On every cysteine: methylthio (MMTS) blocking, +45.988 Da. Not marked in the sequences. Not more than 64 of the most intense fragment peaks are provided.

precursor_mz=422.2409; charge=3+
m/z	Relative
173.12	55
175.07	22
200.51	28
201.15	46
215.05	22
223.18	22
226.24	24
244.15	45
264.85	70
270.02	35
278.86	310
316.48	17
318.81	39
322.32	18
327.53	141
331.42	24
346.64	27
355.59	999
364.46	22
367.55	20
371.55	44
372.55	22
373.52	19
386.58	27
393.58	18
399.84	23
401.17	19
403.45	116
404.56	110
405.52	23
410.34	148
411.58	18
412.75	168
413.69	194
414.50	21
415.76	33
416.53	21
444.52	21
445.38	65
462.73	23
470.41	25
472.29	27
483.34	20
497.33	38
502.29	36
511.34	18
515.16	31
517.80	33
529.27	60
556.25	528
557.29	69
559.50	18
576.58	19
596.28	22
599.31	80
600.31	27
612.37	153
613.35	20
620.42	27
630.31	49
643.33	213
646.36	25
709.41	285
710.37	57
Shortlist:
#1 SRSPQPPAVTPK (90%)
PTMs: none | Share of listed intensity explained: 55% | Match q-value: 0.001
Peak annotations:
612.37	y6
709.41	y7
355.59	y7++
556.25	b5
278.86	b5++
327.53	b6++
497.33	y5-H2O
410.34	y8-H2O++ or b4-H2O
557.29	b5 isotope
613.35	y6 isotope
710.37	y7 isotope

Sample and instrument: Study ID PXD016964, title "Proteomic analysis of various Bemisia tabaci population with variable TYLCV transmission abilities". The origin of the sample is Bemisia tabaci. Conditions of this sample: material: whole adult insects; medium: cotton seedlings. The proteins underwent trypsin digestion. Instrument | LTQ Orbitrap Velos. The fragment scans are low resolution (about ±0.5 m/z).